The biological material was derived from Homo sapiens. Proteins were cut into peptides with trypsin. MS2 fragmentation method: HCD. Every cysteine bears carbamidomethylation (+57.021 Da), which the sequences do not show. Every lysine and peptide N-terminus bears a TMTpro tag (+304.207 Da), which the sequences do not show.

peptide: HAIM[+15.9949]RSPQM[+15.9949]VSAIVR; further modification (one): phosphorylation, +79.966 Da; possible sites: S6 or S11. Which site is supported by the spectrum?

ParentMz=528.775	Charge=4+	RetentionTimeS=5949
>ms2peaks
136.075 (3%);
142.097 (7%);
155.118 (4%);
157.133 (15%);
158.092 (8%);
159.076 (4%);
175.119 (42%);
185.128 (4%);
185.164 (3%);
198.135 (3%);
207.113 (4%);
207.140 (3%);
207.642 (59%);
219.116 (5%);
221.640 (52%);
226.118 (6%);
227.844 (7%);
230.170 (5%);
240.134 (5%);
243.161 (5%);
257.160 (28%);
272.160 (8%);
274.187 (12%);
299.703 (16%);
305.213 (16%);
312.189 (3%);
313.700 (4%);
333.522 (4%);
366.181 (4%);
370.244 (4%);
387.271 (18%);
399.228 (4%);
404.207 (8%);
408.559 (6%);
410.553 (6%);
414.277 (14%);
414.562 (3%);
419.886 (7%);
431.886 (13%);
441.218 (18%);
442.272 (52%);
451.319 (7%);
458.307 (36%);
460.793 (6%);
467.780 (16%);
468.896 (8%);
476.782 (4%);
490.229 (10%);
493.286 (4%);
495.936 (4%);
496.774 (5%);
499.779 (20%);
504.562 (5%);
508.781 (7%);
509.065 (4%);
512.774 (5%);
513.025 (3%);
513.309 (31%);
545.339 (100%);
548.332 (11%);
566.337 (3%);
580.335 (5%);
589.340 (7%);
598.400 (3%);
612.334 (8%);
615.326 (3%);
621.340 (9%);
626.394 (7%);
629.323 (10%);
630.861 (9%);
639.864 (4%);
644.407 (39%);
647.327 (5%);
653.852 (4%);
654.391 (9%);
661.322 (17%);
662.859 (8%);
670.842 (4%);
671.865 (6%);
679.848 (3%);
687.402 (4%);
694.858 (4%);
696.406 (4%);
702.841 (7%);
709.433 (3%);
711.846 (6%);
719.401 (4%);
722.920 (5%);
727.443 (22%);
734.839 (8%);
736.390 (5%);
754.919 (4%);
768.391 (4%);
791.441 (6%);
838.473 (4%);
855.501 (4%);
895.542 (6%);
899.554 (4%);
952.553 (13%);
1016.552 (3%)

Result: site S6, HAIM[+15.9949]RS[+79.9663]PQM[+15.9949]VSAIVR. When tested against b8 3+ at 441.218, y5 at 545.339 and y6 at 644.407, the placement at S6 holds and the placement at S11 does not.

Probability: 99%
Annotation:
m/z 545.339: y5
m/z 442.272: b1
m/z 221.640: b1 2+
m/z 175.119: y1
m/z 644.407: y6
m/z 458.307: y4
m/z 513.309: b2
m/z 257.160: b2 2+
m/z 727.443: y7-CH4SO
m/z 499.779: b6-H3PO4 2+
m/z 387.271: y3
m/z 441.218: b8 3+
m/z 661.322: b8 2+
m/z 305.213: whole tag
m/z 157.133: int. AI-CO
m/z 414.277: a1
m/z 952.553: y9-CH4SO
m/z 274.187: y2
m/z 490.229: b9 3+
m/z 621.340: y11-H3PO4 2+
m/z 734.839: b9 2+
m/z 612.334: b8-H3PO4 2+
m/z 272.160: int. SAI
m/z 158.092: y1-NH3
m/z 626.394: b3
m/z 508.781: y9 2+
m/z 791.441: y7
m/z 226.118: int. PQ
m/z 512.774: p-CH4SO 4+
m/z 476.782: y9-CH4SO 2+
m/z 185.128: int. AI
m/z 313.700: b3 2+
m/z 159.076: int. SA
m/z 694.858: y12-H3PO4 2+
m/z 370.244: y3-NH3
m/z 366.181: b6 3+
m/z 855.501: y8-CH4SO
m/z 598.400: a3
m/z 513.025: p-CH4SO 4+ M+1
m/z 1016.552: y9
m/z 709.433: b4-CH4SO